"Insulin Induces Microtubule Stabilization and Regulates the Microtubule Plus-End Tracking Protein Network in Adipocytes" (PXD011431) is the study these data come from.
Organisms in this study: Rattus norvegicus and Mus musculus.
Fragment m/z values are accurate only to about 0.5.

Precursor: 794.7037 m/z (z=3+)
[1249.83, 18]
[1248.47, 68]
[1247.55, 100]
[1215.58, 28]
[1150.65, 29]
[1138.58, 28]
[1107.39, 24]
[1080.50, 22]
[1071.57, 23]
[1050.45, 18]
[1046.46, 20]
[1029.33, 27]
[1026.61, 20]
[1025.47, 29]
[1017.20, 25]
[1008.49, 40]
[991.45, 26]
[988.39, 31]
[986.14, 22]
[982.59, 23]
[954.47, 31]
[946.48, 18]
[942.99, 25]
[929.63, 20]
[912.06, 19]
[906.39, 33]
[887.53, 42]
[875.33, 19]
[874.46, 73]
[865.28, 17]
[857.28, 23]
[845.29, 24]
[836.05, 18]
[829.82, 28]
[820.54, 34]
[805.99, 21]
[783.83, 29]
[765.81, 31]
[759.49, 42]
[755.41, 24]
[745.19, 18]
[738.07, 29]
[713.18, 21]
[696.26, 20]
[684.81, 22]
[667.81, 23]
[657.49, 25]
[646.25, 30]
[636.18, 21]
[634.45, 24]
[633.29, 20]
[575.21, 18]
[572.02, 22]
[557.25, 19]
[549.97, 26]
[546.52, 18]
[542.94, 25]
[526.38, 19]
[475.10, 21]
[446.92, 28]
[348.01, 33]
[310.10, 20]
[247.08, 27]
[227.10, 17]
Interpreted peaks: y5 = 575.21, y6 +A = 646.25, y7 +I = 759.49, y8 +D = 874.46, y10 +YL = 1150.65, y11 +P = 1247.55, b3 +AEM(ox) = 348.01, b8 = 887.53, b9 +T = 988.39, b18 2+ = 1025.47, y5-H2O = 557.25, y8-NH3 = 857.28, a6 = 633.29, y8 13C = 875.33, y11 13C = 1248.47
Match: AEM(ox)VVDPETM(ox)PYLDIANQTGR [0.99]
Elemental formula: C100H160N26O37S2; Monoisotopic mass: 2381.0879 Da; Precursor mass error: +0.6 ppm; Measured neutral mass: 2381.089 Da; Residues the ladder does not order: A1-M3, V4-E8, Y12-L13, N17-Q18, T19-R21